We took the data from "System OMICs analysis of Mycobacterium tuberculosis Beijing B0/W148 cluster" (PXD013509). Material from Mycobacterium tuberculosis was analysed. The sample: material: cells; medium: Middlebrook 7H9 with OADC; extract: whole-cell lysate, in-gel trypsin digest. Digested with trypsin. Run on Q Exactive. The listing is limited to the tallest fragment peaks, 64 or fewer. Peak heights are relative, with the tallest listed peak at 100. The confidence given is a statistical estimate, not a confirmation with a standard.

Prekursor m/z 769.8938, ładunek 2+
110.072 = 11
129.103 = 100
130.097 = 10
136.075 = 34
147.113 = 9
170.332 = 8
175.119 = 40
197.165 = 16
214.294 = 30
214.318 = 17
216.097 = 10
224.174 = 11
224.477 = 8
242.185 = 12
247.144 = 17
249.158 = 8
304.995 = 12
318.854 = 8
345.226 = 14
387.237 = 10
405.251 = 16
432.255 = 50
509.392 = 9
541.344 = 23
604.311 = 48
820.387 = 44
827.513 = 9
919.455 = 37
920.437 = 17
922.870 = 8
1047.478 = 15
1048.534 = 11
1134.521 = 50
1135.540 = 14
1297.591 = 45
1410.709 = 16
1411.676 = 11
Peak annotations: 175.119: y1+ +R, 345.226: y3+ +GL, 432.255: y4+ +S, 604.311: y6+ +GD, 820.387: y8+ +TD, 919.455: y9+ +V, 1134.521: y11+ +SQ, 1297.591: y12+ +Y, 1410.709: y13+ +L, 242.185: b2+ +KL, 405.251: b3+ +Y, 224.174: b2-H2O+, 387.237: b3-H2O+, 216.097: SQ internal, 136.075: immonium Y
Candidates: {"KLYSQVTDGDSGLR": "99%"}
Precursor error: -0.4 ppm; Share of listed intensity explained: 54%; Cleavages seen: 9 of 13; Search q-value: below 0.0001; Source protein: Proteasome subunit beta (prcB, P9WHT9); Position in protein: 209-222; Taxon: Mycobacterium tuberculosis; Order not fixed by the main ion series: S4-Q5, T7-D8, G9-D10, G12-L13